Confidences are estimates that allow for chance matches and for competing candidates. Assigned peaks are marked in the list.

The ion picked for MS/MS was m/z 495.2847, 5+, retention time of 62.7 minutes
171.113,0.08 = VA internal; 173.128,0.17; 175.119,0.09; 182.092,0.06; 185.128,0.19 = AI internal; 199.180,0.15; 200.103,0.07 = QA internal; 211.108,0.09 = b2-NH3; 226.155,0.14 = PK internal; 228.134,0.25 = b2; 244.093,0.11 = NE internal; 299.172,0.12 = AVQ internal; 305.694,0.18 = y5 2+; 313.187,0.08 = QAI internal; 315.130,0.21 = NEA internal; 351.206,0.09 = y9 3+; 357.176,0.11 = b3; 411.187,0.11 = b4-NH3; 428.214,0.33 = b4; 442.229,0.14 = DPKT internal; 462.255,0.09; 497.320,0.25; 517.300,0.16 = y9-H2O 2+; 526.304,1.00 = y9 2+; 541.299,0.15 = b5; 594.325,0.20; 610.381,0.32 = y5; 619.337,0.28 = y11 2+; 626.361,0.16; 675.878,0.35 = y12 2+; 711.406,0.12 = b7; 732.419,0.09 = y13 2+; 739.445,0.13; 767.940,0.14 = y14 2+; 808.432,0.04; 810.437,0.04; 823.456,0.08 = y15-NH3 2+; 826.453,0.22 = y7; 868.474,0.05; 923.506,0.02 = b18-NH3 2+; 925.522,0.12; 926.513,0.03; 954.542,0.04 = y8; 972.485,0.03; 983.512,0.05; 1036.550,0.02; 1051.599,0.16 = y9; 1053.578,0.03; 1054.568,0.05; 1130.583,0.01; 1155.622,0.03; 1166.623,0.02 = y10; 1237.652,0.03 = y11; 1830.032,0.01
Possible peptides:
* INEAIVAVQAIIADPKTDHRLGK, 0.99
Mods: none
Formula: C109H186N32O33
Calculated monoisotopic mass: 2471.3860 Da
Matched intensity: 75%
Species: Mus musculus
Measured neutral mass: 2471.387 Da
Order not fixed by the main ion series: I1-N2, V6-A7, V8-Q9, T17-D18, H19-K23

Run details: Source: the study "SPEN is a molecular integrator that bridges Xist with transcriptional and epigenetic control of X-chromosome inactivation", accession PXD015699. The sample was taken from Mus musculus. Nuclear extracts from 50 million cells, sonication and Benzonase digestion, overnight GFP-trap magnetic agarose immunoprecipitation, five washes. The sample: material: nuclear extract; extract: GFP-trap immunoprecipitate. Protease used: trypsin. Instrument: Q Exactive HF-X; fragmentation: HCD.